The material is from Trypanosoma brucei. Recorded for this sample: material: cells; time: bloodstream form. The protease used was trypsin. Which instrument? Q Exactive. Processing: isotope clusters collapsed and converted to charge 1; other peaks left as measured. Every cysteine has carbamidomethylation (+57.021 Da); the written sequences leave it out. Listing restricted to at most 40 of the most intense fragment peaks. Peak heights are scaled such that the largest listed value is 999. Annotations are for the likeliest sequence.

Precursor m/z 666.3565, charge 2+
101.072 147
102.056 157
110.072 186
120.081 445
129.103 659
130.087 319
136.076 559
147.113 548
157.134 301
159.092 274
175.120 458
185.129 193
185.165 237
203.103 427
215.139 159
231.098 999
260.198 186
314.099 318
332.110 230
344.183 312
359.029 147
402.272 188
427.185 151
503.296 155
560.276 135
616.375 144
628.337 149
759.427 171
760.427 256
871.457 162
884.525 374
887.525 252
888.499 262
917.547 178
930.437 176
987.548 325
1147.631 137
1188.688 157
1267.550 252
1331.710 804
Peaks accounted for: 102.056 imm. E, 129.103 y(1)-H2O, 130.087 y(1)-NH3, 147.113 y(1), 260.198 y(2), 314.099 b(3)-H2O, 332.110 b(3), 402.272 y(4), 427.185 b(4)-H2O, 759.427 y(7), 887.525 y(8), 930.437 b(8), 1188.688 y(11), 1331.710 precursor
Peptide call: [Formyl]-DTSIKEIDAALK [moderate]; else DTS[Formyl]IKEIDAALK [very low]; else DT[Formyl]SIKEIDAALK [very low]
The doubt is over which residue is modified.